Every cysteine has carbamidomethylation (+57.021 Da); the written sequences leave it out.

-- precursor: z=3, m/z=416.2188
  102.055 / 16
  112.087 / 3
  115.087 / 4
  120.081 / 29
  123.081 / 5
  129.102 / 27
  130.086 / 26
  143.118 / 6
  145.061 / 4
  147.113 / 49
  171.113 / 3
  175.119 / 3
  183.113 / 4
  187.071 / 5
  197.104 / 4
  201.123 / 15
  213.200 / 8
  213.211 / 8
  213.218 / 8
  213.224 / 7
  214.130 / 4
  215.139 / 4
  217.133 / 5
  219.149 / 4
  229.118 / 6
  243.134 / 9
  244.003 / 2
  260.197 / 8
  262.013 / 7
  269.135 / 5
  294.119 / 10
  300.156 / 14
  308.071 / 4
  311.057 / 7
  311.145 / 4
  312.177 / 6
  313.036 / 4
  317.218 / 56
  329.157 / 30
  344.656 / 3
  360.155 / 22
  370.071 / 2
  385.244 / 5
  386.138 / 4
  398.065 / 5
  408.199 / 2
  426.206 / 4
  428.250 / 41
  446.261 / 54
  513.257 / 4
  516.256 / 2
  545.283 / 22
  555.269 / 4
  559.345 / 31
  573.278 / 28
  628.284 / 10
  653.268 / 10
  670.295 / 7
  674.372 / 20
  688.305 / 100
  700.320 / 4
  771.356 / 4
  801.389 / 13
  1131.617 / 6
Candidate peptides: {"DGRPFDLEGLK": 0.99}
Elemental formula: C55H87N15O18 | Calculated monoisotopic mass: 1245.6354 Da | Mass error: -0.6 ppm | Residues the ladder does not order: G2-R3
Peak identities:
ion	m/z
immonium E	102.055
immonium R-NH3	112.087
immonium F	120.081
y1-H2O	129.102
y1-NH3	130.086
int GL-CO	143.118
a2	145.061
y1	147.113
int GL	171.113
int EG	187.071
int DL-CO	201.123
int GR	214.130
int LE-CO	215.139
int DL	229.118
int LE	243.134
y2	260.197
int LEG	300.156
b3-H2O	311.145
y3	317.218
b3	329.157
b6++	344.656
int PFD	360.155
b4-H2O	408.199
b4	426.206
y4-H2O	428.250
y4	446.261
int RPFD	516.256
a5	545.283
b5-H2O	555.269
y5	559.345
b5	573.278
b6-H2O	670.295
y6	674.372
b6	688.305
b7	801.389
y10	1131.617

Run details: The sample comes from Nicotiana benthamiana. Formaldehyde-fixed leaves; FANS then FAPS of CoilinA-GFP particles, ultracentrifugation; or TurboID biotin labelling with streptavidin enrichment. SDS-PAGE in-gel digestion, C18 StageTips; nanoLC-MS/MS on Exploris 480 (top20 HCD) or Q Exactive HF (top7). Experimental condition: material: leaf; extract: streptavidin-enriched biotinylated proteins; treatment: biotin labelling; method: Q Exactive HF, top7; pooled peak list. Protease: trypsin. Multiply charged fragments may be listed at their singly charged m/z, since the data were charge-deconvoluted.